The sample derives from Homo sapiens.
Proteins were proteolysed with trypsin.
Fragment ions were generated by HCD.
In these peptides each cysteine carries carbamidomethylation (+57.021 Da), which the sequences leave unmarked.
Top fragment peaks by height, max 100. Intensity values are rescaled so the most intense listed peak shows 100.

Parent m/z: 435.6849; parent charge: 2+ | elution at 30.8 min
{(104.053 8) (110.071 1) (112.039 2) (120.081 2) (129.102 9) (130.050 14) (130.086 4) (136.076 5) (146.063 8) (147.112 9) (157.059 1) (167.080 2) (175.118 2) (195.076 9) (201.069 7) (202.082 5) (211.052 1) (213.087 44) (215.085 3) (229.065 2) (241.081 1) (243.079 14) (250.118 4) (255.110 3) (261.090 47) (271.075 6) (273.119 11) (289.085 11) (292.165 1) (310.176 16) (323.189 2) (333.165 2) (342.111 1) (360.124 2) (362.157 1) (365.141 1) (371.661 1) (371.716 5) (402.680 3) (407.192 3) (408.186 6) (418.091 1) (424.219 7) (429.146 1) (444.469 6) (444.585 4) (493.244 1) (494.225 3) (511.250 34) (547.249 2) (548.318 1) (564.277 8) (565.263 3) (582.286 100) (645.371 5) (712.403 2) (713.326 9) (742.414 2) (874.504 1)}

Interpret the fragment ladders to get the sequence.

The precursor, m/z 435.6849 with charge state 2+, has neutral mass 869.355 Da.

y ladder, starting at 19.018 for water plus a proton, read from the C-terminus:
y1 147.112: +128.094 = K
y2 310.176: +163.064 = Y
y3 424.219: +114.043 = N
y4 511.250: +87.031 = S
y5 582.286: +71.036 = A
y6 713.326: +131.040 = M
Final y -> MH+: 157.04 = D with the terminal +42.01

b ions read from the N-terminal end; the starting point is a proton (1.007):
b2 289.085: +288.078 = a gap that could be C(+57.02) + Q
b3 360.124: +71.039 = A

For the matched peptide, (+42.01)-DMASNYK, the calculated mass is 869.359 Da.

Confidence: 99%
Fragment annotation: 104.053 -> M immonium | 129.102 -> y_1-H2O+ | 130.050 -> a_1+ | 130.086 -> y_1-NH3+ | 136.076 -> Y immonium | 147.112 -> y_1+ | 202.082 -> internal-SN | 255.110 -> internal-ASN-H2O | 261.090 -> a_2+ | 271.075 -> b_2-H2O+ | 273.119 -> internal-ASN | 289.085 -> b_2+ | 292.165 -> y_2-H2O+ | 310.176 -> y_2+ | 342.111 -> b_3-H2O+ | 360.124 -> b_3+ | 407.192 -> y_3-NH3+ | 424.219 -> y_3+ | 429.146 -> b_4-H2O+ | 493.244 -> y_4-H2O+ | 494.225 -> y_4-NH3+ | 511.250 -> y_4+ | 564.277 -> y_5-H2O+ | 565.263 -> y_5-NH3+ | 582.286 -> y_5+ | 713.326 -> y_6+